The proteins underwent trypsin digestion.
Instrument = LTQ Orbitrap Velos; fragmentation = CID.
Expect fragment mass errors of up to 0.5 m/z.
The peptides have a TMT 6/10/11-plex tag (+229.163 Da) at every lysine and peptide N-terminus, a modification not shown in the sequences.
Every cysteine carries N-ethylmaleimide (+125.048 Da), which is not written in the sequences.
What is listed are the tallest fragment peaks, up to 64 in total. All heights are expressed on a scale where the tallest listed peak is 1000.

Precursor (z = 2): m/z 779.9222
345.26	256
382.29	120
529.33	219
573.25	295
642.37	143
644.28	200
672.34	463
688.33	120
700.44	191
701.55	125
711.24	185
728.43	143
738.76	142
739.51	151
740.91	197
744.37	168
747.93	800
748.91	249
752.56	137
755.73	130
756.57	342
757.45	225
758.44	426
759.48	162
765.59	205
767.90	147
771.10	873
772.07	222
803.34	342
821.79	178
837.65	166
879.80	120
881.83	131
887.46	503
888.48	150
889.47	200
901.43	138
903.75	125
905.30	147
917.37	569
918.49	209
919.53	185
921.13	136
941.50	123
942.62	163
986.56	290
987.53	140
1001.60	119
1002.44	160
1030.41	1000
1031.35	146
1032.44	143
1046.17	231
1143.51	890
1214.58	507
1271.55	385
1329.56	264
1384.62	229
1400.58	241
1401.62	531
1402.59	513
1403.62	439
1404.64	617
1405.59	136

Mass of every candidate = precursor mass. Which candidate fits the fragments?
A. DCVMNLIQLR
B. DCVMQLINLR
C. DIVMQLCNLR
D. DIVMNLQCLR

Option A, DCVMNLIQLR. Matched fragment ions of the b and y series: 15 for A, 10 for B, 6 for C and 8 for D.

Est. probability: 0.99
Matched peaks: b6 at 1030.41, b7 at 1143.51, prec-H2O++ at 771.10, b5 at 917.37, y9 at 1214.58, y7 at 887.46, b3 at 672.34, b8 at 1271.55, y6 at 756.57, b4 at 803.34, b2 at 573.25, y8 at 986.56, b1 at 345.26, b9 at 1384.62, y4 at 529.33, b5 iso1 at 918.49, a3 at 644.28, a6 at 1002.44, y7 iso1 at 888.48, b6 iso1 at 1031.35, y5 at 642.37, y8 iso1 at 987.53